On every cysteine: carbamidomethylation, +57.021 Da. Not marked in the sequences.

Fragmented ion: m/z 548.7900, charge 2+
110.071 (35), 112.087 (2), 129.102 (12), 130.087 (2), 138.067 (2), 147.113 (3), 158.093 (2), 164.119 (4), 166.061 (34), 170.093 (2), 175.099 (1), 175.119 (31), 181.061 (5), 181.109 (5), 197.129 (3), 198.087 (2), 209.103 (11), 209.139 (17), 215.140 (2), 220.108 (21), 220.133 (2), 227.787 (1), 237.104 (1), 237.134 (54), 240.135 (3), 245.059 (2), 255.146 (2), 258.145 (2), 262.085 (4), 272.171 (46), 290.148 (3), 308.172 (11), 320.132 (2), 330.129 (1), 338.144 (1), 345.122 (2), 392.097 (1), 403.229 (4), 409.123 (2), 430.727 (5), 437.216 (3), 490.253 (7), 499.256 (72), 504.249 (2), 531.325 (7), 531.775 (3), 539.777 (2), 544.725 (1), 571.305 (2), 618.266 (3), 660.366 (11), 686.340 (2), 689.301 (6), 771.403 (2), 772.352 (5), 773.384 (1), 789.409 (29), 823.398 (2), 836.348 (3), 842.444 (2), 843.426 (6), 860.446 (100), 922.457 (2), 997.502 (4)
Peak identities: 175.12 y1 +R; 290.15 y2 +D; 403.23 y3 +L; 531.33 y4 +K; 660.37 y5 +E; 789.41 y6 +E; 860.45 y7 +A; 430.73 y7++; 997.50 y8 +H; 499.26 y8++; 237.13 b2 +VH; 308.17 b3 +A; 437.22 b4 +E; 922.46 b8; 158.09 y1-NH3; 771.40 y6-H2O; 843.43 y7-NH3; 490.25 y8-H2O++; 209.14 a2; 181.11 internal HA-CO; 209.10 internal HA; 240.14 internal EK-H2O; 258.15 internal EK; 320.13 internal HAE-H2O; 330.13 internal AEE; 338.14 internal HAE; 110.07 Imm-H; 112.09 Imm-R-NH3
Peptide: VHAEEKLDR, probability 0.99
Precursor mass error: -1.7 ppm
Matched intensity: 69%
Bond coverage: 8 of 8
Neutral mass: 1095.565 Da
Order not shown by the fragments: none

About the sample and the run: Sample organism: Mus musculus. The enzyme used for digestion was trypsin. The peptide ions were fragmented by HCD; the mass spectrometer was Orbitrap Exploris 480.